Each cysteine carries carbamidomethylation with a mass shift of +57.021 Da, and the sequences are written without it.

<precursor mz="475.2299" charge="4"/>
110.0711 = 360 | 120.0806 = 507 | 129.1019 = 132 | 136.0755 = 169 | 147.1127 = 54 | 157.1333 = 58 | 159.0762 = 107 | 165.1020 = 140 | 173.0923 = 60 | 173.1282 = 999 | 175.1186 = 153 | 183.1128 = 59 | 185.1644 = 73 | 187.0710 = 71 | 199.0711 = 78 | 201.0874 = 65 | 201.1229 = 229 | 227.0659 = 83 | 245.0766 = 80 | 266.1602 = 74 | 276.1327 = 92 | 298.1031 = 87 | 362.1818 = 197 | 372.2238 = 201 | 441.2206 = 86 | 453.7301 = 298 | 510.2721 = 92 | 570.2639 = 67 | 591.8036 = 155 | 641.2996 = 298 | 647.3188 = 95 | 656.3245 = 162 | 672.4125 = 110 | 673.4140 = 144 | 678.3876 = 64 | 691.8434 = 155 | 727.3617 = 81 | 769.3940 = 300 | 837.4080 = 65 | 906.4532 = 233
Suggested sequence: SLEDAAEYIHKAEHER
Confidence: 0.99
Modified residues: none
Calculated monoisotopic mass: 1896.8966 Da
Precursor mass error: -3.2 ppm
Bond coverage: 12 of 15
Source protein: Ankycorbin (Rai14, Q9EP71)
Organism: Mus musculus
Order not shown by the fragments: S1-L2, E3-D4, H14-E15
Fragment ions:
110.0711 = 360 [immonium H] | 120.0806 = 507 [unassigned] | 129.1019 = 132 [unassigned] | 136.0755 = 169 [immonium Y] | 147.1127 = 54 [unassigned] | 157.1333 = 58 [unassigned] | 159.0762 = 107 [internal DA-CO] | 165.1020 = 140 [unassigned] | 173.0923 = 60 [internal AE-CO] | 173.1282 = 999 [a2] | 175.1186 = 153 [y1] | 183.1128 = 59 [b2-H2O] | 185.1644 = 73 [unassigned] | 187.0710 = 71 [internal DA] | 199.0711 = 78 [unassigned] | 201.0874 = 65 [internal AE] | 201.1229 = 229 [b2] | 227.0659 = 83 [internal ED-H2O] | 245.0766 = 80 [internal ED] | 266.1602 = 74 [internal HK] | 276.1327 = 92 [unassigned] | 298.1031 = 87 [unassigned] | 362.1818 = 197 [unassigned] | 372.2238 = 201 [unassigned] | 441.2206 = 86 [y3] | 453.7301 = 298 [y7(2+)] | 510.2721 = 92 [y8(2+)] | 570.2639 = 67 [y4] | 591.8036 = 155 [y9(2+)] | 641.2996 = 298 [y5] | 647.3188 = 95 [y10-H2O(2+)] | 656.3245 = 162 [y10(2+)] | 672.4125 = 110 [unassigned] | 673.4140 = 144 [unassigned] | 678.3876 = 64 [unassigned] | 691.8434 = 155 [y11(2+)] | 727.3617 = 81 [y12(2+)] | 769.3940 = 300 [y6] | 837.4080 = 65 [unassigned] | 906.4532 = 233 [y7]

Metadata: The material is from Mus musculus. The proteins had been digested by trypsin. Instrument = Orbitrap Exploris 480; fragmentation = HCD.